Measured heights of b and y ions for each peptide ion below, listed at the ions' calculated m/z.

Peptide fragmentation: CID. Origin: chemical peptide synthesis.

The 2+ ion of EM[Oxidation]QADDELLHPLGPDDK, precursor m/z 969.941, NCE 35
474.219; 57 <y4>
476.181; 11 <b4>
531.241; 184 <y5>
591.208; 23 <b5>
617.327; 11 <y11++>
644.325; 57 <y6>
674.841; 34 <y12++>
706.235; 23 <b6>
732.354; 23 <y13++>
733.335; 11 <b13++>
741.378; 999 <y7>
767.873; 23 <y14++>
831.902; 57 <y15++>
835.277; 23 <b7>
839.375; 11 <b15++>
878.437; 333 <y8>
896.888; 34 <b16++>
905.420; 80 <y16++>
948.362; 34 <b8>
991.521; 103 <y9>
1061.446; 103 <b9>
1104.605; 69 <y10>
1198.505; 425 <b10>
1233.647; 126 <y11>
1348.674; 138 <y12>
1408.641; 80 <b12>
1463.701; 46 <y13>
1465.663; 46 <b13>
1534.738; 34 <y14>
1677.742; 92 <b15>

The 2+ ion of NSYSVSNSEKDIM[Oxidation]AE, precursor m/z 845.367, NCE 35
365.146; 90 <b3>
366.133; 300 <y3>
452.178; 50 <b4>
479.217; 40 <y4>
551.246; 50 <b5>
570.248; 10 <y10++>
594.244; 40 <y5>
606.262; 60 <b11++>
619.782; 10 <y11++>
638.278; 50 <b6>
662.804; 70 <b12++>
663.298; 60 <y12++>
722.339; 310 <y6>
736.322; 839 <b13++>
744.830; 210 <y13++>
752.321; 40 <b7>
771.841; 999 <b14++>
788.346; 60 <y14++>
851.382; 40 <y7>
938.414; 180 <y8>
968.396; 80 <b9>
1052.456; 170 <y9>
1096.491; 110 <b10>
1139.489; 589 <y10>
1211.517; 140 <b11>
1238.557; 110 <y11>
1324.602; 829 <b12>
1325.589; 599 <y12>
1471.637; 110 <b13>
1488.652; 10 <y13>

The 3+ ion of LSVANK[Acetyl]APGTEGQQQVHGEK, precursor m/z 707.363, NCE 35
285.156; 20 <y5++>
300.192; 20 <b3>
333.177; 30 <y3>
371.229; 40 <b4>
440.748; 10 <b9++>
470.236; 30 <y4>
485.272; 70 <b5>
505.754; 40 <y9++>
569.304; 20 <y5>
570.276; 40 <y10++>
584.304; 110 <b12++>
620.799; 50 <y11++>
649.310; 50 <y12++>
655.377; 70 <b6>
697.837; 969 <y13++>
726.414; 40 <b7>
733.355; 699 <y14++>
818.408; 380 <y15++>
823.467; 10 <b8>
825.421; 30 <y7>
875.429; 519 <y16++>
880.489; 10 <b9>
894.455; 40 <b17++>
910.948; 999 <y17++>
960.482; 270 <y18++>
981.536; 20 <b10>
987.487; 30 <b19++>
1003.998; 120 <y19++>
1010.501; 50 <y9>
1139.544; 10 <y10>
1394.666; 60 <y13>

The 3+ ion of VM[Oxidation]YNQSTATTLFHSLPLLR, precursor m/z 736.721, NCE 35
247.111; 40 <b2>
410.174; 30 <b3>
418.261; 20 <y7++>
491.795; 20 <y8++>
498.340; 50 <y4>
524.217; 20 <b4>
548.337; 20 <y9++>
598.861; 50 <y10++>
611.424; 20 <y5>
649.385; 40 <y11++>
652.276; 30 <b5>
684.904; 30 <y12++>
698.456; 80 <y6>
755.853; 10 <b13++>
778.943; 170 <y14++>
835.515; 50 <y7>
842.973; 50 <y15++>
855.911; 10 <b15++>
899.994; 170 <y16++>
981.526; 999 <y17++>
982.583; 260 <y8>
1017.522; 10 <b18++>
1095.667; 20 <y9>

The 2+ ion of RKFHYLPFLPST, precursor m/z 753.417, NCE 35
304.150; 310 <y3>
417.234; 50 <y4>
432.272; 10 <b3>
471.769; 20 <b7++>
545.303; 150 <b8++>
569.331; 60 <b4>
601.845; 659 <b9++>
650.372; 130 <b10++>
661.356; 330 <y6>
693.888; 220 <b11++>
732.394; 100 <b5>
774.440; 60 <y7>
845.478; 679 <b6>
937.503; 10 <y8>
942.531; 30 <b7>
1074.562; 30 <y9>
1089.599; 110 <b8>
1202.683; 999 <b9>

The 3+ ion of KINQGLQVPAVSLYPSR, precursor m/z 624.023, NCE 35
356.229; 30 <b3>
359.204; 340 <y3>
361.695; 30 <y6++>
391.730; 40 <b7++>
411.229; 40 <y7++>
441.264; 230 <b8++>
484.288; 20 <b4>
489.790; 60 <b9++>
495.274; 959 <y9++>
522.267; 999 <y4>
525.309; 130 <b10++>
541.309; 30 <b5>
544.809; 110 <y10++>
574.843; 360 <b11++>
608.838; 150 <y11++>
635.351; 260 <y5>
654.393; 80 <b6>
674.901; 799 <b13++>
693.891; 20 <y13++>
722.383; 519 <y6>
756.433; 619 <b14++>
757.920; 230 <y14++>
782.452; 180 <b7>
804.959; 10 <b15++>
814.941; 30 <y15++>
821.452; 130 <y7>
848.475; 20 <b16++>
871.483; 40 <y16++>
881.520; 679 <b8>
892.489; 50 <y8>
989.541; 400 <y9>
1049.610; 40 <b10>
1148.679; 30 <b11>

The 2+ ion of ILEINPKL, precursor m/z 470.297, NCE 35
227.175; 340 <b2>
260.197; 130 <y2>
356.218; 120 <b3>
357.250; 120 <y3>
404.750; 170 <b7++>
413.755; 40 <y7++>
583.345; 50 <b5>
584.377; 210 <y5>
680.398; 160 <b6>
713.419; 999 <y6>
808.493; 90 <b7>
826.503; 110 <y7>

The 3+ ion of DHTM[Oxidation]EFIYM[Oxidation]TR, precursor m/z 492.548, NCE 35
175.119; 20 <y1>
276.167; 140 <y2>
293.636; 220 <y4++>
315.613; 30 <b5++>
350.178; 110 <y5++>
389.147; 340 <b6++>
423.202; 170 <y3>
445.689; 949 <b7++>
527.221; 150 <b8++>
586.265; 999 <y4>
600.739; 160 <b9++>
630.219; 160 <b5>
651.263; 20 <b10++>
699.349; 300 <y5>
777.287; 310 <b6>
890.371; 130 <b7>